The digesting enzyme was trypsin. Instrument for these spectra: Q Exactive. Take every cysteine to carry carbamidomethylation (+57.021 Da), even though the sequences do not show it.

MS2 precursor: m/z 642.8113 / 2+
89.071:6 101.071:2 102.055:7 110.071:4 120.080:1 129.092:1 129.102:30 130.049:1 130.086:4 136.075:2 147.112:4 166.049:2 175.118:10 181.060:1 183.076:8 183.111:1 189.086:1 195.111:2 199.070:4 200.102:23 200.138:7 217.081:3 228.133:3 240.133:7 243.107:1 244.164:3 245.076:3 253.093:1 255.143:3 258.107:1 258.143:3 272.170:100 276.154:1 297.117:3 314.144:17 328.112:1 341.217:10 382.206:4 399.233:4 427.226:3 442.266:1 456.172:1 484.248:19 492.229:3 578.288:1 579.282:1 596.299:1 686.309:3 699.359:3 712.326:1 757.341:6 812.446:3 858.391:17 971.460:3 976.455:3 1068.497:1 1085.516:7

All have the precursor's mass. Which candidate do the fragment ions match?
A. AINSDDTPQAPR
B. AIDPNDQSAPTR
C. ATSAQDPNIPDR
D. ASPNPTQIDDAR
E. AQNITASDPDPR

The answer is E, AQNITASDPDPR.

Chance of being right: 99%
Identified fragments: 101.07: imm(Q), 175.12: y1, 183.08: b2-NH3, 200.10: b2, 200.14: int. NI-CO, 228.13: int. NI, 243.11: int. QN, 255.14: y2-NH3, 272.17: y2, 297.12: b3-NH3, 314.14: b3, 328.11: int. DPD, 399.23: a4, 427.23: b4, 484.25: y4, 686.31: y6, 757.34: y7, 858.39: y8, 1068.50: y10-NH3, 1085.52: y10